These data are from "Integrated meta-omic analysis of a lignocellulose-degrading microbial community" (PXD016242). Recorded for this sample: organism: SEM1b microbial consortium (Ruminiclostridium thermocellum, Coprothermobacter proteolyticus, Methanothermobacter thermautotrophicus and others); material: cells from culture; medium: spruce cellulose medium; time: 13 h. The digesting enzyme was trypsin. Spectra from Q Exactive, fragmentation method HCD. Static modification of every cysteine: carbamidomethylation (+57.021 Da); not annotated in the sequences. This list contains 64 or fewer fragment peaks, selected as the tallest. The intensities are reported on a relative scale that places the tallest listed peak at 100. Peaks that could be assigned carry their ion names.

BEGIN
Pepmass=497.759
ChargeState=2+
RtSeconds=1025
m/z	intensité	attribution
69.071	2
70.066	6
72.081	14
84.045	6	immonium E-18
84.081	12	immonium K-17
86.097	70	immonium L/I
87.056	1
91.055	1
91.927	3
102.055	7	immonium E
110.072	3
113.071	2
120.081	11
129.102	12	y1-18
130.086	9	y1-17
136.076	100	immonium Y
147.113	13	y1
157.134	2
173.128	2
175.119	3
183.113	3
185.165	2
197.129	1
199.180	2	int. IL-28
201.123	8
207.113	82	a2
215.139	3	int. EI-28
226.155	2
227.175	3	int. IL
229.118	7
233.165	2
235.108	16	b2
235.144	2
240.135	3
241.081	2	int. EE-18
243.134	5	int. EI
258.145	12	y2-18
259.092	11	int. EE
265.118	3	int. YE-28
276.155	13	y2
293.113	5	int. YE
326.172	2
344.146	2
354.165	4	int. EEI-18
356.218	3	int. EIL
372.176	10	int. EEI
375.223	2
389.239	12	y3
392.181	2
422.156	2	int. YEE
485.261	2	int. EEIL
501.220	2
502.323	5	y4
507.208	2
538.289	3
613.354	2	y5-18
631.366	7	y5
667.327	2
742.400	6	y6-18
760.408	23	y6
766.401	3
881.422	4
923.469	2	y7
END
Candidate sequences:
#1 AYEEILEK [0.99]
Modified residues: none; Molecular formula: C45H71N9O16; Calculated monoisotopic mass: 993.5019 Da; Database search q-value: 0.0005; Protein's organism: Thermoclostridium stercorarium